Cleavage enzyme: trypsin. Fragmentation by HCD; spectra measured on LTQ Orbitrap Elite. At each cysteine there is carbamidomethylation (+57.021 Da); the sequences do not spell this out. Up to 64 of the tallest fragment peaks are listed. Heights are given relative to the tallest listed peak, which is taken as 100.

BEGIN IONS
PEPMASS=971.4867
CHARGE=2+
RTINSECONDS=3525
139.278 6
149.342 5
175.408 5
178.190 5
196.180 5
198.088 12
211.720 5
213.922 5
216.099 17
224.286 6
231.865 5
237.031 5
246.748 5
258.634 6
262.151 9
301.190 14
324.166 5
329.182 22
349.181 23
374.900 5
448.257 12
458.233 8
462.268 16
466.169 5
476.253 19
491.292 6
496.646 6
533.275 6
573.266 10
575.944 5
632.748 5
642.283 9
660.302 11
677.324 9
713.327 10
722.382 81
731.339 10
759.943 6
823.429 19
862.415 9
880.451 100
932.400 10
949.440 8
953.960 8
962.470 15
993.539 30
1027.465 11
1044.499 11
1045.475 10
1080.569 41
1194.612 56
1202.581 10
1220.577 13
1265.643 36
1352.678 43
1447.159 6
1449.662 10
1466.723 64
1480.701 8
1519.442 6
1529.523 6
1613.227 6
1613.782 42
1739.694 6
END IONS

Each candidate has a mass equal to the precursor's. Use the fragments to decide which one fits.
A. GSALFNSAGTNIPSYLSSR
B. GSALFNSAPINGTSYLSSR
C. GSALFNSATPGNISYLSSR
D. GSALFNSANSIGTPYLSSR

D
Matching b and y ions: 13 for A, 13 for B, 13 for C and 21 for D.

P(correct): 99%
Identified fragments: [(198.088, "b3-H2O"), (216.099, "b3"), (262.151, "y2"), (329.182, "b4"), (349.181, "y3"), (448.257, "a5"), (458.233, "b5-H2O"), (462.268, "y4"), (476.253, "b5"), (573.266, "b6-NH3"), (660.302, "b7-NH3"), (677.324, "b7"), (722.382, "y6"), (731.339, "b8-NH3"), (823.429, "y7"), (862.415, "b9"), (880.451, "y8"), (932.400, "b10-NH3"), (949.440, "b10"), (962.470, "p-H2O^2"), (993.539, "y9"), (1044.499, "b11-H2O"), (1080.569, "y10"), (1194.612, "y11"), (1202.581, "b13-H2O"), (1220.577, "b13"), (1265.643, "y12"), (1352.678, "y13"), (1466.723, "y14"), (1480.701, "b15"), (1613.782, "y15")]